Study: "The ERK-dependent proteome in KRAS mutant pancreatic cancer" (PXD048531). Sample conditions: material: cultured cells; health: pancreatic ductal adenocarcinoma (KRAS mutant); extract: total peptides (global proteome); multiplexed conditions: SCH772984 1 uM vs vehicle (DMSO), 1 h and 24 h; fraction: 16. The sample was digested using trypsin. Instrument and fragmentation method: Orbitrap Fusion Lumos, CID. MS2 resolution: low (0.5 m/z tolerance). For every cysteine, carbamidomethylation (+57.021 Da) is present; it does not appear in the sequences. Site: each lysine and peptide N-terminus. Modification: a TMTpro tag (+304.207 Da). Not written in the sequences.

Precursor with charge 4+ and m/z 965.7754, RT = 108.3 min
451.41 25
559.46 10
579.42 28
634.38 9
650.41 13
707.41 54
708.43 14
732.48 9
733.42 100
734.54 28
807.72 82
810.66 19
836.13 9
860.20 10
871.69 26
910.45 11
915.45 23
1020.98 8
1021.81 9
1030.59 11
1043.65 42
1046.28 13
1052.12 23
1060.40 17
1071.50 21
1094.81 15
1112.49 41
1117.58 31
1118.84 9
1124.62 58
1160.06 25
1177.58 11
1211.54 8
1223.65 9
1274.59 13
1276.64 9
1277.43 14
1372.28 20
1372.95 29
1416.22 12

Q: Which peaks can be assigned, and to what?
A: y1 = 451.41, b8^2 = 559.46, y2 = 579.42, b3 = 634.38, y3 = 650.41, y4 = 707.41, y4+i = 708.43, b4 = 733.42, b4+i = 734.54, b13^2 = 807.72, y12^2 = 810.66, b14^2 = 836.13, y13^2 = 860.20, b15^2 = 871.69, y14^2 = 910.45, b16^2 = 915.45, b18^2 = 1020.98, b7 = 1030.59, y17^2 = 1060.40, b19^2 = 1071.50, b8 = 1117.58, y19^2 = 1124.62, y20^2 = 1160.06, y8 = 1177.58, y21^2 = 1223.65, y22^2 = 1274.59, b23-H2O^2 = 1276.64, y24^2 = 1372.28, y25^2 = 1416.22

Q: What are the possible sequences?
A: EEAVPEASPVTQAGASVITVETVIQENVGAQK 99%

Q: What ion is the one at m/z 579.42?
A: It is y2 at m/z 579.42: the last 2 residues (QK), charge 1+.

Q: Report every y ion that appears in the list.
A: y1, y2, y3, y4, y8, y12, y13, y14, y17, y19, y20, y21, y22, y24 and y25.